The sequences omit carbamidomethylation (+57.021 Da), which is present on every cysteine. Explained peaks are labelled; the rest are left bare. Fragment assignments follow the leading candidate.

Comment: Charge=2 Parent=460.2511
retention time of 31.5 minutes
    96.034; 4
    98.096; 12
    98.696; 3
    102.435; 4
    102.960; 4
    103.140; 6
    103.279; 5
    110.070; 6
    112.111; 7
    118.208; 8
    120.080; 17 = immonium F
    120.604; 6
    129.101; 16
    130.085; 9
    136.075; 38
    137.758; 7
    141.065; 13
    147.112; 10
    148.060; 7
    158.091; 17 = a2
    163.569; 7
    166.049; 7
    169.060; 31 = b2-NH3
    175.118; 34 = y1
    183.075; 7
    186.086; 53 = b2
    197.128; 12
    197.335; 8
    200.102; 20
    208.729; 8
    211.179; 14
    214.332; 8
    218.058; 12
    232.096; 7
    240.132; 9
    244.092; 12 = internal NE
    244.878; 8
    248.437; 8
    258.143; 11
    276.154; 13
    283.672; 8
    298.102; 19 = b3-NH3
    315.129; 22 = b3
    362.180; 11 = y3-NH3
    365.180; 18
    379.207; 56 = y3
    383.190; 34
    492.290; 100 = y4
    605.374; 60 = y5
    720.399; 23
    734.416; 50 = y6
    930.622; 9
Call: ANEILGFR
Assignment confidence: firm
Modified residues: none
Explained intensity: 54%
Cleavages seen: 5 of 7
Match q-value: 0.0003
Protein match: Malonyl CoA-acyl carrier protein transacylase (Fjoh_1730, A5FJ54)
Protein positions: 34-41
Stretches of unproven order: A1-N2, G6-F7

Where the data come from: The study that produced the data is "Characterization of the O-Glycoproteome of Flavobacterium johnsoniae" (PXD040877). The analysed material came from Flavobacterium johnsoniae UW101. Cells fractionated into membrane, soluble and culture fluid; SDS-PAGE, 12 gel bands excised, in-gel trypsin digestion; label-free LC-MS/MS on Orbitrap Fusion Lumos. Recorded for this sample: strain: UW101; material: soluble fraction; extract: SDS-PAGE gel bands, trypsin digest. The proteins were cleaved with trypsin. The experiment used Orbitrap Fusion Lumos as its mass spectrometer.